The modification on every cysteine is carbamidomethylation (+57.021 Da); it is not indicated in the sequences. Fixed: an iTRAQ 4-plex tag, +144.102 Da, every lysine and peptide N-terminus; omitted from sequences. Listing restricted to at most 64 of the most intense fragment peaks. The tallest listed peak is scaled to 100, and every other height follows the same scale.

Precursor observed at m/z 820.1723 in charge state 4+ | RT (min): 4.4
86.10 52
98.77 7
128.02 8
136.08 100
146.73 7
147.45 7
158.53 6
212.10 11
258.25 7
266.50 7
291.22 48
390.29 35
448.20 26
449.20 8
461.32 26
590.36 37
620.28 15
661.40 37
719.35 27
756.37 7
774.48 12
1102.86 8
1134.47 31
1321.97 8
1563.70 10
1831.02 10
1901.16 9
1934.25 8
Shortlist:
1. GMNTAVGDEGGYAPNLGSNAEALAVIAEAVK	60%
Measured neutral mass: 3276.660 Da
Annotated peaks:
86.10 52 L/I immonium
98.77 7 unknown
128.02 8 unknown
136.08 100 Y immonium
146.73 7 unknown
147.45 7 unknown
158.53 6 unknown
212.10 11 internal PN
258.25 7 unknown
266.50 7 unknown
291.22 48 y1
390.29 35 y2
448.20 26 unknown
449.20 8 unknown
461.32 26 y3
590.36 37 y4
620.28 15 unknown
661.40 37 y5
719.35 27 unknown
756.37 7 unknown
774.48 12 y6
1102.86 8 unknown
1134.47 31 unknown
1321.97 8 unknown
1563.70 10 unknown
1831.02 10 unknown
1901.16 9 unknown
1934.25 8 unknown

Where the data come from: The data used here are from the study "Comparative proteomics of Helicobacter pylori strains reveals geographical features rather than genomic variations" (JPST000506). Experimental condition: organism: Helicobacter pylori. The protease here was trypsin.